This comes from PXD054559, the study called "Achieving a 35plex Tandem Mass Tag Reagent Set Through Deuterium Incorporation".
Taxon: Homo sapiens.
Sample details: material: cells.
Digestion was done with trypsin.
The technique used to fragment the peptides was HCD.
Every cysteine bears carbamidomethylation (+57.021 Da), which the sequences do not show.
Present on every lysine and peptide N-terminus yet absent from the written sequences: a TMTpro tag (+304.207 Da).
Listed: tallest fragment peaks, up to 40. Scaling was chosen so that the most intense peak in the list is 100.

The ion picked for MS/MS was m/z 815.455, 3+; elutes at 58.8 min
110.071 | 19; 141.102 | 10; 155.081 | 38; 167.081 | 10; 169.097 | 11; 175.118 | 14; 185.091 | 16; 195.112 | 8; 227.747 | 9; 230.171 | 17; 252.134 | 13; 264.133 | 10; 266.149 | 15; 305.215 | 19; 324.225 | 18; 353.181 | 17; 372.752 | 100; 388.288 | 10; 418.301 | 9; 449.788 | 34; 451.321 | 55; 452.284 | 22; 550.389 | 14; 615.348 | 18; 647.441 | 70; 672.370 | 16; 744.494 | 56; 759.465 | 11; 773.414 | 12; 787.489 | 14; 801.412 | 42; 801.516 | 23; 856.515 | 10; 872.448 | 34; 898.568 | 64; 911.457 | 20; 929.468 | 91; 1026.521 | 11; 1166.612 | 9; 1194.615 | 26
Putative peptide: FYGEAGPPAPSPAPGPPVK 99%
Modified residues: only the fixed ones | Bond coverage: 14 of 18 | Source protein: Tigger transposable element-derived protein 5 (TIGD5, Q53EQ6) | Observed mass: 2443.343 Da
Peak annotations: 451.32 = y1, 550.39 = y2, 647.44 = y3, 324.23 = y3^2, 744.49 = y4, 372.75 = y4^2, 801.52 = y5, 898.57 = y6, 449.79 = y6^2, 452.28 = b1, 615.35 = b2, 672.37 = b3, 801.41 = b4, 872.45 = b5, 929.47 = b6, 1026.52 = b7, 1194.62 = b9, 911.46 = b6-18, 773.41 = a4, 1166.61 = a9, 141.10 = internal-PA-28, 155.08 = internal-GP, 167.08 = internal-PS-18, 169.10 = internal-PA, 185.09 = internal-PS, 195.11 = internal-PP, 252.13 = internal-GPP, 266.15 = internal-PPA, 353.18 = internal-PAPS, 305.22 = intact tag